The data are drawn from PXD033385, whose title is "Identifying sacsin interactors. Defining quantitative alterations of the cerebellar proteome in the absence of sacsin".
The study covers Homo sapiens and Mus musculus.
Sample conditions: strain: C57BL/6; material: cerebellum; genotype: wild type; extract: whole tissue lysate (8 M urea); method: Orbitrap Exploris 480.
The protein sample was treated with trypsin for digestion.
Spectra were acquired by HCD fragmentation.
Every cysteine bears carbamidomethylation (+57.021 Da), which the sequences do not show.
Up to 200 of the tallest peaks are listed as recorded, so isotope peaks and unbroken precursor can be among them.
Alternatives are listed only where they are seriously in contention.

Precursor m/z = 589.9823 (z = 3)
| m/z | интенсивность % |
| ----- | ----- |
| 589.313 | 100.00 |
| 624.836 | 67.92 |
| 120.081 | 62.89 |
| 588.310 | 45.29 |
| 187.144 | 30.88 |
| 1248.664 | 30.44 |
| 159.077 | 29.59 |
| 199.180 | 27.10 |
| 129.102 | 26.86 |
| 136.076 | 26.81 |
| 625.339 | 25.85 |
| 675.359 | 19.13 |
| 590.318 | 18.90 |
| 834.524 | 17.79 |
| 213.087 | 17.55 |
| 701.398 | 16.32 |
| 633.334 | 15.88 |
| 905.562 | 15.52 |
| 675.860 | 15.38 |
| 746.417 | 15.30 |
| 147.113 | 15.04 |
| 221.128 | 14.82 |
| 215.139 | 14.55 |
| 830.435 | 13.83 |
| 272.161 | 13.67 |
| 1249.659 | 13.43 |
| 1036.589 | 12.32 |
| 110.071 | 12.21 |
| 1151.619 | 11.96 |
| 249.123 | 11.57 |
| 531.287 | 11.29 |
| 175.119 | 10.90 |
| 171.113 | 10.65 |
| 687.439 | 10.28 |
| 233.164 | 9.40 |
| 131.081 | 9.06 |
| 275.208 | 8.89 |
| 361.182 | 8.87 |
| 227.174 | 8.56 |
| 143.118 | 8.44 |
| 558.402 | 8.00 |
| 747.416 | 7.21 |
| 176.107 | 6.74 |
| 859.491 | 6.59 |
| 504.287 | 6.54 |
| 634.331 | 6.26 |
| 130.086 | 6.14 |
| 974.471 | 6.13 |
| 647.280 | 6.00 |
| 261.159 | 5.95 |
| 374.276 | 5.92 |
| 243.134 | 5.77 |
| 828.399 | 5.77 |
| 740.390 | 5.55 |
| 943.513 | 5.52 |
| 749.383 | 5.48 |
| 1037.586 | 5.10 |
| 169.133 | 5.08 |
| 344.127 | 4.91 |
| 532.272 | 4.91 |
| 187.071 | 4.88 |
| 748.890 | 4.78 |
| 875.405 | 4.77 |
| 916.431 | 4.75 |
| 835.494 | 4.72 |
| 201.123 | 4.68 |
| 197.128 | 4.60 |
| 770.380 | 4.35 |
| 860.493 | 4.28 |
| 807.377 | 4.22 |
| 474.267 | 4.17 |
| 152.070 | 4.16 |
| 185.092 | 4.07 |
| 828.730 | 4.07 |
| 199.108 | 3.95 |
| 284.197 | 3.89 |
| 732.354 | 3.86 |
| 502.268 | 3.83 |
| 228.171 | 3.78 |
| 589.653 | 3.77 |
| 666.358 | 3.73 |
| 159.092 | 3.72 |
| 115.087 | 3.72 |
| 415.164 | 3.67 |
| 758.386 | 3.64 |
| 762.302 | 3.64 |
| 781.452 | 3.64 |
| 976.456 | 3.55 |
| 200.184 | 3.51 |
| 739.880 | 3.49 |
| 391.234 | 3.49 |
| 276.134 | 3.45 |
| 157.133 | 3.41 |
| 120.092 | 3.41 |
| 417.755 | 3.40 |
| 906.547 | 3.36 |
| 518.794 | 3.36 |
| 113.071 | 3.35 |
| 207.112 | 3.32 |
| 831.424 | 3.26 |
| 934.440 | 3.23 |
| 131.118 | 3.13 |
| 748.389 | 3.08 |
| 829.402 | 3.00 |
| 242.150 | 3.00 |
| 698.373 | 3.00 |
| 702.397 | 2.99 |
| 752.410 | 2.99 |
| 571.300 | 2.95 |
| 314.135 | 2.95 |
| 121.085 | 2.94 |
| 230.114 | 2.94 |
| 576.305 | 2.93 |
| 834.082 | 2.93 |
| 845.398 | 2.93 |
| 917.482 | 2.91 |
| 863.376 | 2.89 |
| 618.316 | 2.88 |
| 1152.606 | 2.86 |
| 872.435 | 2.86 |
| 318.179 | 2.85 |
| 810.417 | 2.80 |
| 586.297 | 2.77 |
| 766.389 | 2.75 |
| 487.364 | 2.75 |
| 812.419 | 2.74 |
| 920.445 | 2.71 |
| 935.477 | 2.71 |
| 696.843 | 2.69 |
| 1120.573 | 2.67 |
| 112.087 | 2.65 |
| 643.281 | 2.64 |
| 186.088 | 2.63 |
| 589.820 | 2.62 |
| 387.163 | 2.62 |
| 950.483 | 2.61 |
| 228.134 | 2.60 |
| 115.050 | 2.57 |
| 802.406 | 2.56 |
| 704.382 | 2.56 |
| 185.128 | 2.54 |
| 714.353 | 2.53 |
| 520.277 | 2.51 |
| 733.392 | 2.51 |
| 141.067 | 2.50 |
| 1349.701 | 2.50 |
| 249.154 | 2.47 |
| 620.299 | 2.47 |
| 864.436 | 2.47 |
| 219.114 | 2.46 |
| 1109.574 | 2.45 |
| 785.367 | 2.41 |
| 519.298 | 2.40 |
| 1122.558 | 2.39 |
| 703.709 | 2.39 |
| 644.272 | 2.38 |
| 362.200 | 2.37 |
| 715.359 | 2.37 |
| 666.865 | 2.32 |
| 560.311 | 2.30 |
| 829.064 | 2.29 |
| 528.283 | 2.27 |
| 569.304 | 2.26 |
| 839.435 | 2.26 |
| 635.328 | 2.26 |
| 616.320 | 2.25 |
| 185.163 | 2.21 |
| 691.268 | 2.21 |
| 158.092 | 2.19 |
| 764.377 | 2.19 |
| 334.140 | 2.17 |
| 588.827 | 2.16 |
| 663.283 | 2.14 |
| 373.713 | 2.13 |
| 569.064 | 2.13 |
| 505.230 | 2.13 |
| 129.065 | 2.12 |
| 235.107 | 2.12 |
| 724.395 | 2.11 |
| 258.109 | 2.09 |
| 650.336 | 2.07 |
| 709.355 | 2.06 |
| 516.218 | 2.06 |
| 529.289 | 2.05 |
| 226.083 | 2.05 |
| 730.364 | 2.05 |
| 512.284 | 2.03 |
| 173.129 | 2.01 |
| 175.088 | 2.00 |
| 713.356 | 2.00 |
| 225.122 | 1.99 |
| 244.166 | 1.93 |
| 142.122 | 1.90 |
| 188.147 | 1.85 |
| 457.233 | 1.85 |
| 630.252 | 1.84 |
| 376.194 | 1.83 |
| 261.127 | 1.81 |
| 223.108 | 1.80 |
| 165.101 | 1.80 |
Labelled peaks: 120.081 [Imm-F], 121.085 [Imm-F+i], 129.102 [y1-H2O], 130.086 [y1-NH3], 131.081 [a2], 141.067 [b2-H2O], 143.118 [GL-CO internal], 147.113 [y1], 157.133 [AI-CO internal], 159.077 [b2], 171.113 [GL internal], 185.092 [PD-CO internal], 185.128 [AI internal], 199.108 [TP internal], 213.087 [PD internal], 219.114 [AF internal], 221.128 [FT-CO internal], 228.171 [VK internal], 233.164 [LF-CO internal], 244.166 [a3], 249.123 [FT internal], 261.159 [LF internal], 272.161 [b3], 275.208 [y2], 284.197 [AIV internal], 314.135 [TPD internal], 318.179 [GLF internal], 344.127 [PDM internal], 374.276 [y3], 415.164 [PDMA internal], 417.755 [y7²⁺], 487.364 [y4], 502.268 [b5-H2O], 518.794 [y9²⁺], 519.298 [y9²⁺+i], 520.277 [b5], 558.402 [y5], 576.305 [y10²⁺], 616.320 [y11-NH3²⁺], 624.836 [y11²⁺], 625.339 [y11²⁺+i], 666.358 [y12-H2O²⁺], 666.865 [y12-H2O²⁺+i], 675.359 [y12²⁺], 675.860 [y12²⁺+i], 687.439 [y6], 714.353 [b7-H2O], 715.359 [b7-H2O+i], 732.354 [b7], 739.880 [y13-H2O²⁺], 740.390 [y13-NH3²⁺], 748.890 [y13²⁺], 802.406 [b15-H2O²⁺], 834.524 [y7], 845.398 [b8-H2O], 905.562 [y8], 916.431 [b9-H2O], 934.440 [b9], 1036.589 [y9], 1037.586 [y9+i], 1151.619 [y10], 1248.664 [y11], 1249.659 [y11+i], 1349.701 [y12]
Putative IDs: {"TGLFTPDMAFEAIVKK": "very high"}
Theoretical neutral mass: 1766.9277 Da
Mass error: -1.5 ppm
Share of listed intensity explained: 45%
Order not fixed by the main ion series: T1-G2